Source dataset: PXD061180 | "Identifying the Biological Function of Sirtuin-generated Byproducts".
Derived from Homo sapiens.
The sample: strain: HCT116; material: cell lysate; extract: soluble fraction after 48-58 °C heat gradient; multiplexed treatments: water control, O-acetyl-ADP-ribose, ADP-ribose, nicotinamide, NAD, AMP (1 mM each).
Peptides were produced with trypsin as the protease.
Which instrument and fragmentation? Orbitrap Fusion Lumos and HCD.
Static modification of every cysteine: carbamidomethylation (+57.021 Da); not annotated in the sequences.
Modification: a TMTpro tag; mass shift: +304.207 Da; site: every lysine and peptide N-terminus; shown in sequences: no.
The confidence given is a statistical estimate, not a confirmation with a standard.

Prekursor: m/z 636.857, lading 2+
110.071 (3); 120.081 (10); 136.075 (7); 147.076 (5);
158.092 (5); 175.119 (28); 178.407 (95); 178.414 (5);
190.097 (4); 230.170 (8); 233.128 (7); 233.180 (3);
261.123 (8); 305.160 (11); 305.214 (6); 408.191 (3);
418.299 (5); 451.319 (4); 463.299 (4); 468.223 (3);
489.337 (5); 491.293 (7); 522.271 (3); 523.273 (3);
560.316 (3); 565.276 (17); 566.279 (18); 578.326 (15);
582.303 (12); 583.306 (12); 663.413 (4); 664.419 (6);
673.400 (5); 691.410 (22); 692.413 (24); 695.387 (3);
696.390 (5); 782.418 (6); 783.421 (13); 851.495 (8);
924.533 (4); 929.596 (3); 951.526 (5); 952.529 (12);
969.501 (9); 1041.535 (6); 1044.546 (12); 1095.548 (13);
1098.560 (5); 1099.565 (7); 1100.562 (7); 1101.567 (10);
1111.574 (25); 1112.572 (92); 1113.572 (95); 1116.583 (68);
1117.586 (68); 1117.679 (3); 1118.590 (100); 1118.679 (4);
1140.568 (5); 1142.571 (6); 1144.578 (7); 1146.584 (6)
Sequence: WSLPYFR
Confidence in the match: confident, 98%
Other candidates: none
Calculated mass: 1271.6987 Da | Backbone bonds with an ion: 5 of 6 | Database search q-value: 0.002 | Neutral mass: 1271.699 Da
Peaks accounted for:
110.071 (3) [unassigned]; 120.081 (10) [imm F]; 136.075 (7) [imm Y]; 147.076 (5) [unassigned];
158.092 (5) [y1-NH3]; 175.119 (28) [y1]; 178.407 (95) [unassigned]; 178.414 (5) [unassigned];
190.097 (4) [unassigned]; 230.170 (8) [unassigned]; 233.128 (7) [unassigned]; 233.180 (3) [unassigned];
261.123 (8) [unassigned]; 305.160 (11) [y2-NH3]; 305.214 (6) [cleaved tag]; 408.191 (3) [unassigned];
418.299 (5) [unassigned]; 451.319 (4) [unassigned]; 463.299 (4) [a1]; 468.223 (3) [y3-NH3];
489.337 (5) [unassigned]; 491.293 (7) [b1]; 522.271 (3) [unassigned]; 523.273 (3) [unassigned];
560.316 (3) [b2-H2O]; 565.276 (17) [y4-NH3]; 566.279 (18) [unassigned]; 578.326 (15) [b2];
582.303 (12) [y4]; 583.306 (12) [unassigned]; 663.413 (4) [a3]; 664.419 (6) [unassigned];
673.400 (5) [b3-H2O]; 691.410 (22) [b3]; 692.413 (24) [unassigned]; 695.387 (3) [y5];
696.390 (5) [unassigned]; 782.418 (6) [y6]; 783.421 (13) [unassigned]; 851.495 (8) [unassigned];
924.533 (4) [unassigned]; 929.596 (3) [unassigned]; 951.526 (5) [b5]; 952.529 (12) [unassigned];
969.501 (9) [unassigned]; 1041.535 (6) [unassigned]; 1044.546 (12) [unassigned]; 1095.548 (13) [unassigned];
1098.560 (5) [unassigned]; 1099.565 (7) [unassigned]; 1100.562 (7) [unassigned]; 1101.567 (10) [unassigned];
1111.574 (25) [unassigned]; 1112.572 (92) [unassigned]; 1113.572 (95) [unassigned]; 1116.583 (68) [unassigned];
1117.586 (68) [unassigned]; 1117.679 (3) [unassigned]; 1118.590 (100) [unassigned]; 1118.679 (4) [unassigned];
1140.568 (5) [unassigned]; 1142.571 (6) [unassigned]; 1144.578 (7) [unassigned]; 1146.584 (6) [unassigned]